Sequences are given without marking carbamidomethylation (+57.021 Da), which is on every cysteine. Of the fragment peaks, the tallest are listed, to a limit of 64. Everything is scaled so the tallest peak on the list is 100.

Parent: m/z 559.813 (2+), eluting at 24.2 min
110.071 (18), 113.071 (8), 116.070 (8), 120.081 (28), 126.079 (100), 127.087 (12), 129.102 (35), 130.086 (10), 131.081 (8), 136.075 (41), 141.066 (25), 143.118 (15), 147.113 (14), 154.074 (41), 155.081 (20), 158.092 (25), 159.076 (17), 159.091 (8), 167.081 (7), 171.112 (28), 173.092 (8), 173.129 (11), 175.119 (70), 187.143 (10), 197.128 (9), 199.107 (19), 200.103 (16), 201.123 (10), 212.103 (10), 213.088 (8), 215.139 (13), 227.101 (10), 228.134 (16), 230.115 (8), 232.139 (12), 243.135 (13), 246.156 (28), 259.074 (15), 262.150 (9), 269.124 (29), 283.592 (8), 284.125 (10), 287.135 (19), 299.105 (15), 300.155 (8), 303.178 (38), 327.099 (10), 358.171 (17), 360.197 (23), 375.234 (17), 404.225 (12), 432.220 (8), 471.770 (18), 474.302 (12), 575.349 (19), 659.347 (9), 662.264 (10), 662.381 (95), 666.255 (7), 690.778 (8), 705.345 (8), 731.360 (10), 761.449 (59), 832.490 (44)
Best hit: GTQAVSTVLSR
Match confidence: high
Next best: none in contention
Elemental formula: C46H83N15O17
Explained intensity: 38%
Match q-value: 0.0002
Measured neutral mass: 1117.611 Da
Interpreted peaks:
m/z 662.381: y6
m/z 175.119: y1
m/z 761.449: y7
m/z 832.490: y8
m/z 269.124: b3-H2O
m/z 141.066: b2-H2O
m/z 158.092: y1-NH3
m/z 575.349: y5
m/z 287.135: b3
m/z 471.770: y9-H2O 2+
m/z 358.171: b4
m/z 375.234: y3
m/z 159.076: b2
m/z 474.302: y4
m/z 262.150: y2
m/z 131.081: a2

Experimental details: The protease used was trypsin. The spectra come from Q Exactive, and fragmentation was by HCD.